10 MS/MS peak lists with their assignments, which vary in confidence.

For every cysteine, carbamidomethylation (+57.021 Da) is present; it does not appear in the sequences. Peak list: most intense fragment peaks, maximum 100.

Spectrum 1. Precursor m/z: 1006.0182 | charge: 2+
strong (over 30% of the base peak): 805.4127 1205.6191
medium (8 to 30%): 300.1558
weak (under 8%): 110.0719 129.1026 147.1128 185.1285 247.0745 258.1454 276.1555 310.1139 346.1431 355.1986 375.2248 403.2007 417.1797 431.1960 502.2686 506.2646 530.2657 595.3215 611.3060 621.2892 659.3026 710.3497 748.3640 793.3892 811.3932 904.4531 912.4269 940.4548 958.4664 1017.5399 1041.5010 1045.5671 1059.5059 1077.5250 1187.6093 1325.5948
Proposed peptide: none found

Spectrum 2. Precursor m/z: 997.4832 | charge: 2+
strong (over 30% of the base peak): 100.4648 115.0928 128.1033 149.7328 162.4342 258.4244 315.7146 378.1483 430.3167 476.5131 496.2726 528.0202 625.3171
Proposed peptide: unidentified

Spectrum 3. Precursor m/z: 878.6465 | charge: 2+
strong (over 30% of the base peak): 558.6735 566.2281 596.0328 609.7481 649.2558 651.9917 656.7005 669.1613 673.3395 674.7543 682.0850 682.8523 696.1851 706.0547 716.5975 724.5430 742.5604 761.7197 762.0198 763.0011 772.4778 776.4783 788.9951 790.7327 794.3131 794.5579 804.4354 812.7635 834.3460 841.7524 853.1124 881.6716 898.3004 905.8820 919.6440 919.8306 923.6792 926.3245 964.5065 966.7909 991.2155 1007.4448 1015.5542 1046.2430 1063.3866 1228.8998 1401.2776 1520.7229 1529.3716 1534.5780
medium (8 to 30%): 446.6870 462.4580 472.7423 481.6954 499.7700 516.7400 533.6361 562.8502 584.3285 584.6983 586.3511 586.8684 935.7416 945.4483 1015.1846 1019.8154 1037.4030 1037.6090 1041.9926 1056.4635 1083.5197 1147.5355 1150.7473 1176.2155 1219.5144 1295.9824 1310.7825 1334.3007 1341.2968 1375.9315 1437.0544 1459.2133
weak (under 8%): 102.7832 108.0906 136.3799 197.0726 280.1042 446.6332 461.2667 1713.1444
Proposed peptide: not identified

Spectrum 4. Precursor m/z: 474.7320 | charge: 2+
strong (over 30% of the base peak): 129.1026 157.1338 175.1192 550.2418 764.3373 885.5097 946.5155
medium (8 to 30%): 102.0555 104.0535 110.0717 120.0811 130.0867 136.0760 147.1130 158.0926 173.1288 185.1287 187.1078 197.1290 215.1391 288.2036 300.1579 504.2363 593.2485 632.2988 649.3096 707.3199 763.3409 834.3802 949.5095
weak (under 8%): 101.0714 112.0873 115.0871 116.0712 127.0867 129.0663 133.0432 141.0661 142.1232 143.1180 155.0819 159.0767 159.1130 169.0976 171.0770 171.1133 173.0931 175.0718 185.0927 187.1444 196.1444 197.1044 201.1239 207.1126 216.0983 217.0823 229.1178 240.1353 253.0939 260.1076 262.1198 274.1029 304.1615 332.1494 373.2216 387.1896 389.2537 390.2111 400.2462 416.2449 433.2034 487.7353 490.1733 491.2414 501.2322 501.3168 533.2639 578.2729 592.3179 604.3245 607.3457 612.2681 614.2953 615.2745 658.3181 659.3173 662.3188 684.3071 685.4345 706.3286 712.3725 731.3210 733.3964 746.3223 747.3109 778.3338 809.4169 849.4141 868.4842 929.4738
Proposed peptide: AIDVCSQR (more likely than not)
Annotation:
101.0714 imm(Q)
112.0873 imm(R-NH3)
133.0432 imm(C(cam))
157.1338 a2
158.0926 y1-NH3
175.1192 y1
185.1287 b2
300.1579 b3
390.2111 y3
550.2418 y4
649.3096 y5
746.3223 y6-H2O
747.3109 y6-NH3
764.3373 y6

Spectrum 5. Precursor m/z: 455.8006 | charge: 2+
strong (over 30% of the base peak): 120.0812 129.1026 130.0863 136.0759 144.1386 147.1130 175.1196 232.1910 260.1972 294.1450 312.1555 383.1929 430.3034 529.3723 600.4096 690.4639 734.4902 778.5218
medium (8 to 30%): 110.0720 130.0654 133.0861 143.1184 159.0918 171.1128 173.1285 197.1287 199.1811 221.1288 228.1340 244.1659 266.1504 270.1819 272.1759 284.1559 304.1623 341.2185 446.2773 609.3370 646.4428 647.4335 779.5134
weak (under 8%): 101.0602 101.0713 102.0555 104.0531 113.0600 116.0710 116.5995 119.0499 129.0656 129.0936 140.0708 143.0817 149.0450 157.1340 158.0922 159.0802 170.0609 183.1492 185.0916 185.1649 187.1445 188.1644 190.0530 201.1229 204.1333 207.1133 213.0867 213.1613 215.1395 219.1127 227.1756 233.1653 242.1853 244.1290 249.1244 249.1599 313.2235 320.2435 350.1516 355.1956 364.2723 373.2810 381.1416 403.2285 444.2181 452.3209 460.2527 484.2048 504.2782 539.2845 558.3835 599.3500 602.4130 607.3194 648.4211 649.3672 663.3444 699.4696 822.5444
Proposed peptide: not identified

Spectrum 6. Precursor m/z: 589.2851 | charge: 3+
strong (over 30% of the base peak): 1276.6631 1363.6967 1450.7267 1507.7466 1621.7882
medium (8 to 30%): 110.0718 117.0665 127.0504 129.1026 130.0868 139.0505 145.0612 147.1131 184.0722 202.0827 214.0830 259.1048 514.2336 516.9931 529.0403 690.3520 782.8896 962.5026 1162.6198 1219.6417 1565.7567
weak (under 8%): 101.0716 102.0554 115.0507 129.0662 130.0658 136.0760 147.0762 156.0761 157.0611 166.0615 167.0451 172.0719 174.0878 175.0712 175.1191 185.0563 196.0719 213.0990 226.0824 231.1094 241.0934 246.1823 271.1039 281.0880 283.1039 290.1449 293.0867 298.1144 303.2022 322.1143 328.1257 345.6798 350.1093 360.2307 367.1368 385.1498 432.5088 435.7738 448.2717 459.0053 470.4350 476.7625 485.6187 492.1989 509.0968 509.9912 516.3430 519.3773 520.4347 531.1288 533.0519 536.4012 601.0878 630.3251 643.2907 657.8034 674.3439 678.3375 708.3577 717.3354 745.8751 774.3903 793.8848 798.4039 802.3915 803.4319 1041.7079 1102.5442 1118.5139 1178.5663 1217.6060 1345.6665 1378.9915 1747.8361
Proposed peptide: unidentified

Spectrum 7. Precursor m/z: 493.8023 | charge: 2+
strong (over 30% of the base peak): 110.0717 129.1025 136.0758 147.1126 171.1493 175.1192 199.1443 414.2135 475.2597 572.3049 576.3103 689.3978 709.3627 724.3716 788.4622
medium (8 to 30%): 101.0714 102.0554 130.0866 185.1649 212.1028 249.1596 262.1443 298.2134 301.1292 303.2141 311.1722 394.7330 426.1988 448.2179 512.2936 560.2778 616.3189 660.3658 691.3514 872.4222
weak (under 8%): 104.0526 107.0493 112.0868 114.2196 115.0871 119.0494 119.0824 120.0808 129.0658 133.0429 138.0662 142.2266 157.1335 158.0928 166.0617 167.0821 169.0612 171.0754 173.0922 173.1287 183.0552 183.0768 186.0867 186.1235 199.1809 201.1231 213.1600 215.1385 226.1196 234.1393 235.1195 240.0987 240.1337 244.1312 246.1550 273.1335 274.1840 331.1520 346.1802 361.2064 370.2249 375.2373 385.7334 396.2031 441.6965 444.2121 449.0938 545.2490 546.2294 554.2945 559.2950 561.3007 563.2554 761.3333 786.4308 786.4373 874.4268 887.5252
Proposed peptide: VVVITGDRK (highly likely)
Annotation:
112.0868 imm(R-NH3)
129.1025 y1-H2O
130.0866 y1-NH3
147.1126 y1
171.1493 a2
199.1443 b2
298.2134 b3
303.2141 y2
385.7334 y7-H2O++
394.7330 y7++
475.2597 y4
576.3103 y5
689.3978 y6
788.4622 y7
887.5252 y8

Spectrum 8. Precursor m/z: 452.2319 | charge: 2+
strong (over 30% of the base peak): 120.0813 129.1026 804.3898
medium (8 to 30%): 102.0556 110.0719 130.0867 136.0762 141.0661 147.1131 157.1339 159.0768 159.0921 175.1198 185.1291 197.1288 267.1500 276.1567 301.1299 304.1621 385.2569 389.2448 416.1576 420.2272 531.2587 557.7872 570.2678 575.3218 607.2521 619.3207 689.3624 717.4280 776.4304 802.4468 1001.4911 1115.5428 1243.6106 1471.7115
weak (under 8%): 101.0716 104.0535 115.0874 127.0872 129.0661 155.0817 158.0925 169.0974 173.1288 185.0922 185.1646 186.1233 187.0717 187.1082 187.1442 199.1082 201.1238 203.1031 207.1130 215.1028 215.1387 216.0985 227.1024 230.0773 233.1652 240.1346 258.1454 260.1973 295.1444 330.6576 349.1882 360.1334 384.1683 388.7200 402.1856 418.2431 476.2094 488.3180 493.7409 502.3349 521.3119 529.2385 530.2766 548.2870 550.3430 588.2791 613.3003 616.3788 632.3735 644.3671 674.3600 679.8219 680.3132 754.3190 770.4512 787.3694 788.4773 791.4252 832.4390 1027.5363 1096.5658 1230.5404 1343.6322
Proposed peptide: VDNWLEK (almost certain)
Annotation:
102.0556 imm(E)
129.1026 y1-H2O
130.0867 y1-NH3
147.1131 y1
159.0921 imm(W)
187.1082 a2
215.1028 b2
258.1454 y2-H2O
276.1567 y2
389.2448 y3
416.1576 internal DNW
529.2385 internal DNWL
575.3218 y4
689.3624 y5
787.3694 y6-NH3
804.3898 y6

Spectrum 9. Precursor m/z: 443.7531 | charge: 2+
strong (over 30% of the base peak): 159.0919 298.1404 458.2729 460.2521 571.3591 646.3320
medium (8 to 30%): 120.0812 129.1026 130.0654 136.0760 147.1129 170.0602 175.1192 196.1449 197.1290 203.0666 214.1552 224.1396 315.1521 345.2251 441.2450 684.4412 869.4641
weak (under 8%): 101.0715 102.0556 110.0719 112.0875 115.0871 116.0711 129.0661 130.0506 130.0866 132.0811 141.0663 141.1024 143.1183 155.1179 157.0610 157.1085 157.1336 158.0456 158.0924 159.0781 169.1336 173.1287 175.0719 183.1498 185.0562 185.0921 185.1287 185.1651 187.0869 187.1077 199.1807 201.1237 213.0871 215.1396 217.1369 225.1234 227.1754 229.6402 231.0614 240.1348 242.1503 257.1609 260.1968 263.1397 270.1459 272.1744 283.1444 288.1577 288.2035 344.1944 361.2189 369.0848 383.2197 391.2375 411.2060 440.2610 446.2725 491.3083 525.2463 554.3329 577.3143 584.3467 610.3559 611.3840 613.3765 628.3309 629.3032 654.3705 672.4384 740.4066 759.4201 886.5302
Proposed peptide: DSLLPSVR (highly likely)
Annotation:
112.0875 imm(R-NH3)
157.1085 y1-H2O
158.0924 y1-NH3
175.0719 a2
175.1192 y1
185.0562 b2-H2O
203.0666 b2
229.6402 y4++
257.1609 y2-NH3
288.1577 a3
298.1404 b3-H2O
344.1944 y3-NH3
361.2189 y3
440.2610 y4-H2O
441.2450 y4-NH3
458.2729 y4
554.3329 y5-NH3
571.3591 y5
684.4412 y6

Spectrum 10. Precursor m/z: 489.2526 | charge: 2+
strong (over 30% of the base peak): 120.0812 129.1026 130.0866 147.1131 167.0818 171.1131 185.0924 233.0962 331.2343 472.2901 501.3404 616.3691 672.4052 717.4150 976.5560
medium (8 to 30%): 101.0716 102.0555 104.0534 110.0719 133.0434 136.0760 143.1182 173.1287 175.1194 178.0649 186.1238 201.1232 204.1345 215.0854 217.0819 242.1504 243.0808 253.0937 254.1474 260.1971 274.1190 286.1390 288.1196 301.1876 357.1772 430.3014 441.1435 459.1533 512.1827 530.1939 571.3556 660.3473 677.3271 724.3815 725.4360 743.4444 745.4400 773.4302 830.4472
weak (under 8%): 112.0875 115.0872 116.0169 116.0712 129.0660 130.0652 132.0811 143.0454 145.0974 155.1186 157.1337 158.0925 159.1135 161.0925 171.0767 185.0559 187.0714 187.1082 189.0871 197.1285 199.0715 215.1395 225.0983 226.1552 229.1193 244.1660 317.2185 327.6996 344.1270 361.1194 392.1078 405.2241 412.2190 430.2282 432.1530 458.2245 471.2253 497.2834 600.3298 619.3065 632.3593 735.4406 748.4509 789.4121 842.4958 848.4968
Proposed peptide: EMTDAVALK (almost certain)
Annotation:
102.0555 a1
104.0534 imm(M)
129.1026 y1-H2O
130.0866 y1-NH3
147.1131 y1
233.0962 a2
242.1504 internal AVA
243.0808 b2-H2O
260.1971 y2
286.1390 internal DAV
288.1196 internal TDA
331.2343 y3
344.1270 b3-H2O
357.1772 internal DAVA
430.3014 y4
459.1533 b4-H2O
501.3404 y5
530.1939 b5-H2O
616.3691 y6
717.4150 y7
830.4472 y8-H2O

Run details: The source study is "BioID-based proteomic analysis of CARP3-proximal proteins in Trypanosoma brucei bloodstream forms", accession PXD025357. The sample comes from Trypanosoma brucei. Proteins were subjected to digestion with trypsin. Which instrument? Q Exactive. The peak lists were processed by MaxQuant, which moves fragments of known charge to their 1+ m/z.